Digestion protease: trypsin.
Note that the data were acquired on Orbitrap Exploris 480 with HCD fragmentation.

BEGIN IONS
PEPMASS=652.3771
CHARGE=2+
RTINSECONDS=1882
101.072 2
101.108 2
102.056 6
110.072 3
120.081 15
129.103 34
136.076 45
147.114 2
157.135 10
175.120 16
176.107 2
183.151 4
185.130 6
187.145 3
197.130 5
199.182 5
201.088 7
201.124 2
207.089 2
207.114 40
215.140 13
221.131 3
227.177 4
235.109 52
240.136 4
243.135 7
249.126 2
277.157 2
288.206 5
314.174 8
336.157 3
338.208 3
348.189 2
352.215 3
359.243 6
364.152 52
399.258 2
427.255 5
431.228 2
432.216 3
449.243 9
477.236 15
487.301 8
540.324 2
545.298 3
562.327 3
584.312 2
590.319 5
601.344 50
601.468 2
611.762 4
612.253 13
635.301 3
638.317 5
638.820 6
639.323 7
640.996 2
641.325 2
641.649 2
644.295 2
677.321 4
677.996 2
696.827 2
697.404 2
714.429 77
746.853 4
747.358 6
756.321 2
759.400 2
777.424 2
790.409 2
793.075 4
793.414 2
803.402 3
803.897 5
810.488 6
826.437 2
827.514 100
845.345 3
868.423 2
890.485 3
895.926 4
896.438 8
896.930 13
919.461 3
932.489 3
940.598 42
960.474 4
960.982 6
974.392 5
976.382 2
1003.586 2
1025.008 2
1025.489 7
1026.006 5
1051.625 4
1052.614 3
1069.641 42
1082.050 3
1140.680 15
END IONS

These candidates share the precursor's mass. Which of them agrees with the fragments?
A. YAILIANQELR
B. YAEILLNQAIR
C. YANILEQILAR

YAEILLNQAIR, candidate B.

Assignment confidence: firm
Annotation: 175.120 is y1 +R, 288.206 is y2 +I, 359.243 is y3 +A, 487.301 is y4 +Q, 601.344 is y5 +N, 714.429 is y6 +L, 827.514 is y7 +L, 940.598 is y8 +I, 1069.641 is y9 +E, 1140.680 is y10 +A, 235.109 is b2 +YA, 364.152 is b3 +E, 477.236 is b4 +I, 590.319 is b5 +L, 584.312 is y5-17, 697.404 is y6-17, 810.488 is y7-17, 1051.625 is y9-18, 1052.614 is y9-17, 562.327 is y10-17^2+, 207.114 is a2, 336.157 is a3, 449.243 is a4, 157.135 is internal-AI-28, 185.130 is internal-AI, 199.182 is internal-IL-28, 201.088 is internal-AE, 215.140 is internal-EI-28, 227.177 is internal-IL, 243.135 is internal-EI, 314.174 is internal-AEI, 427.255 is internal-AEIL, 101.072 is immonium Q, 102.056 is immonium E, 136.076 is immonium Y